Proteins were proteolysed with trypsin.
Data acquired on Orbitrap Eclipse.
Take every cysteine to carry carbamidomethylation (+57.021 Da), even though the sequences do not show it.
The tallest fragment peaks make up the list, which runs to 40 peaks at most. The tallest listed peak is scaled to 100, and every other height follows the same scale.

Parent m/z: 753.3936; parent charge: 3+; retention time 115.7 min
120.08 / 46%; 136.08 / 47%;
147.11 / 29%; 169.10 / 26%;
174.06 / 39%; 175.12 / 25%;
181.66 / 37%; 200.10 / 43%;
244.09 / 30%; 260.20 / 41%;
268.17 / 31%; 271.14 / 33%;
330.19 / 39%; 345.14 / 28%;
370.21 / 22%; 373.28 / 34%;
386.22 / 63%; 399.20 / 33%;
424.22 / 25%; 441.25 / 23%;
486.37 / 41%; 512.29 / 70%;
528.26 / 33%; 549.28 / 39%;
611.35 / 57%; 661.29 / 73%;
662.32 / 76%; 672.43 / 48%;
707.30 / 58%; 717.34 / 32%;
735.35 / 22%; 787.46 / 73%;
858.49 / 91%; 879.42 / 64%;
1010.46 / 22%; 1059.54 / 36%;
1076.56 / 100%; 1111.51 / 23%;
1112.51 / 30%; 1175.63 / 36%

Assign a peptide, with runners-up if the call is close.
AAGAQLVGTADQVW(+31.99)ADADLLLK 0.90

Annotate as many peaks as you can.
1076.56 (y9+), 858.49 (y8+), 787.46 (y7+), 512.29 (b6+), 611.35 (b7+), 672.43 (y6+), 200.10 (b3+), 260.20 (y2+), 486.37 (y4+), 1175.63 (y10+), 1059.54 (y9-NH3+), 373.28 (y3+), 271.14 (b4+), 399.20 (b5+), 244.09 (DQ internal), 147.11 (y1+), 345.14 (GTAD internal), 370.21 (GAQL internal)

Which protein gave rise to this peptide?
Alanine dehydrogenase (ald, P9WQB1), residues 52 to 73.